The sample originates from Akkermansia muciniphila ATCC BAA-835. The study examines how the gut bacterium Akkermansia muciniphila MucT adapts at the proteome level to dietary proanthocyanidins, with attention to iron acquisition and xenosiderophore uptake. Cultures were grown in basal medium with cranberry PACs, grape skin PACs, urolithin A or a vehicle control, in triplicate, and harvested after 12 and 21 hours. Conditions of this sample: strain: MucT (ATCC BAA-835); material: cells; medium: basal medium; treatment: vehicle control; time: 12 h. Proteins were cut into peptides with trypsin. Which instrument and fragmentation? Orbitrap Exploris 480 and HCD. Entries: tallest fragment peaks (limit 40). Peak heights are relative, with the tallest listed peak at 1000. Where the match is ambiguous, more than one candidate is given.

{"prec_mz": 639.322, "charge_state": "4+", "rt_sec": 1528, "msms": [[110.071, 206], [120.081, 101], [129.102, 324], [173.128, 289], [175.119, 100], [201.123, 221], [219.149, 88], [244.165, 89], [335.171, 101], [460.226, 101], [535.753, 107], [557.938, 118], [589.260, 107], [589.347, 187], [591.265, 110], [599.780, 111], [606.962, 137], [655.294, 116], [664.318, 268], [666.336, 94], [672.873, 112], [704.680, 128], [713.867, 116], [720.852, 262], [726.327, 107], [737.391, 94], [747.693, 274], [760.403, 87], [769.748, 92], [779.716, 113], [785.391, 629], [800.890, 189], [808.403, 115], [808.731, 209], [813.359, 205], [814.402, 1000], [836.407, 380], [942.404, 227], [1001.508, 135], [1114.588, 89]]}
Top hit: LSLEDRTWLLEQKESHENNGR
Probability: 0.99
Modified residues: none; Explained intensity: 60%; Cleavages seen: 14 of 20; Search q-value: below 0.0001; Source protein: Uncharacterized protein (Amuc_1034, B2UQX5); Protein positions: 298-318; Organism: Akkermansia muciniphila
Ions assigned:
- immonium H, 110.07
- a2, 173.13
- y1, 175.12
- b2, 201.12
- y4, 460.23
- y9++, 535.75
- y10-NH3++, 591.27
- y10++, 599.78
- y11-H2O++, 655.29
- y16+++, 666.34
- y17+++, 704.68
- y12++, 720.85
- y6, 726.33
- y18+++, 747.69
- y19+++, 785.39
- y7, 813.36
- y20+++, 814.40
- y8, 942.40
- b8, 1001.51
- b9, 1114.59